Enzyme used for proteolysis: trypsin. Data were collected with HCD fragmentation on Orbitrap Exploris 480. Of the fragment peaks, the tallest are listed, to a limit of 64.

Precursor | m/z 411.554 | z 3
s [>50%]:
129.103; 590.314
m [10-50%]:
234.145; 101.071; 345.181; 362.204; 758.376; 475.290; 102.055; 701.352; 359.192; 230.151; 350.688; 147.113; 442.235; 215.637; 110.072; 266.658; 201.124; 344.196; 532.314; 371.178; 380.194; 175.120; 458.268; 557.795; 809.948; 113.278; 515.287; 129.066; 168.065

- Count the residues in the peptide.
  Residues: 11.

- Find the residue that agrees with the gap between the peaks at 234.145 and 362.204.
  The gap equals 128.059 and corresponds to glutamine (Q), which has a residue mass of 128.059.

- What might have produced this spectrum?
  TKEVGQDIQSK (0.99)

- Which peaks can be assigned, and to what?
  129.103: y1-18
590.314: y5
234.145: y2
101.071: imm. Q
345.181: y3-17
362.204: y3
758.376: b7
475.290: y4
102.055: imm. E
701.352: y6-17
359.192: b3
230.151: b2
350.688: y6-18(2+)
147.113: y1
344.196: y3-18
371.178: b7-17(2+)
458.268: b4
557.795: y10-17(2+)
515.287: b5